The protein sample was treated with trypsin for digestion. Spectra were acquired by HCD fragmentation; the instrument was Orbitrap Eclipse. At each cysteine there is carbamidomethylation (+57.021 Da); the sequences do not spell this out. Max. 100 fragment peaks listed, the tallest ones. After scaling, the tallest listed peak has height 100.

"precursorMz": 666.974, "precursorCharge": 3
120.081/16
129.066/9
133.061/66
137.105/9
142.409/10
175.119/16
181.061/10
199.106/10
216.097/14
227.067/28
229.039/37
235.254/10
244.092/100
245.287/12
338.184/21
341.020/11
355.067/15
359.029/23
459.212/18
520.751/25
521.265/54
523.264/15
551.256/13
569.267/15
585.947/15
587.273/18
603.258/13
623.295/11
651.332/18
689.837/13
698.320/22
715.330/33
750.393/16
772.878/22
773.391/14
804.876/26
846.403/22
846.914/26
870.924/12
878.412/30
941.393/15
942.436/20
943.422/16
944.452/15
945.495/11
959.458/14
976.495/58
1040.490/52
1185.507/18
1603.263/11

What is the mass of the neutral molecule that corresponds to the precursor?
1997.900 Da, which is the difference m/z − 1.00728 multiplied by 3.

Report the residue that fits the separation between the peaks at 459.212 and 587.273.
Here the gap is 128.061, a match for glutamine (Q) with its residue mass of 128.059.

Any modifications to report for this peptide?
Yes, list oxidation on M16.

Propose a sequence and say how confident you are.
DQFGSSHSLPEVQQHM(ox)R 0.99

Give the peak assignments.
175.119 = y1, 459.212 = y3, 587.273 = y4, 715.330 = y5, 1040.490 = y8, 520.751 = y8^2, 804.876 = y14^2, 878.412 = y15^2, 585.947 = y15^3, 942.436 = y16^2, 244.092 = b2, 1185.507 = b11, 651.332 = y5-64, 750.393 = y6-64, 976.495 = y8-64, 772.878 = y14-64^2, 227.067 = b2-17, 941.393 = b9-18, 698.320 = b13-17^2, 216.097 = a2, 120.081 = imm F